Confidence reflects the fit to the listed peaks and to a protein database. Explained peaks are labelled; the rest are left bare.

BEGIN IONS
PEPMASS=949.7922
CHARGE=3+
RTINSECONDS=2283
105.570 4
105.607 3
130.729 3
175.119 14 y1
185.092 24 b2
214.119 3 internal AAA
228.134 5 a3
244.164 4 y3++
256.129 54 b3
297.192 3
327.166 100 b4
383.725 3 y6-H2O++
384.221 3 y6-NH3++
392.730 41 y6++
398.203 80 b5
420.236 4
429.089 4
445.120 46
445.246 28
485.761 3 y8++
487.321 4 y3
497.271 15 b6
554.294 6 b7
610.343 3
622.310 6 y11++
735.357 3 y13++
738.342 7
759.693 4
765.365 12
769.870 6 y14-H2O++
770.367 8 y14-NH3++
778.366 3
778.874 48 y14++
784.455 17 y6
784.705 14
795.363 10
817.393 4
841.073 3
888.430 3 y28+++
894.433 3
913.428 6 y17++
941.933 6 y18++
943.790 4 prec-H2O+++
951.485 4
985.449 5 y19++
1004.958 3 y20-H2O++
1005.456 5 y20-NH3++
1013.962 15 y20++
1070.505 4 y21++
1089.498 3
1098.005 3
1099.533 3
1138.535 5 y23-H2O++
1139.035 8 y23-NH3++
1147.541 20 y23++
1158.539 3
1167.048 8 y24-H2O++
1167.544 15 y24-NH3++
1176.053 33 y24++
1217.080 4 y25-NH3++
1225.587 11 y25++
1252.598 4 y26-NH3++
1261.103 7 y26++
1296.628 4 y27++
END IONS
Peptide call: (ac)-AAAAAVGPGLGSGPGDSPEGSEADAPERRR
ID confidence: secure
Competing matches: none in contention
Modifications: acetylation on the N-terminus; Chemical formula: C116H187N39O45; Mass error: +0.2 ppm; Matched intensity: 78%; Measured neutral mass: 2846.355 Da

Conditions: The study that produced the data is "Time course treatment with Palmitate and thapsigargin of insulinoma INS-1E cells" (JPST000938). Taxon: Rattus rattus. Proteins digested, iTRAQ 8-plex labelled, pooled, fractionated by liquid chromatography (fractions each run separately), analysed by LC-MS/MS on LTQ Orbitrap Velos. Experimental condition: material: INS-1E insulinoma cells; strain: INS-1E. The digest was prepared with trypsin. Spectra from LTQ Orbitrap Velos, fragmentation method HCD.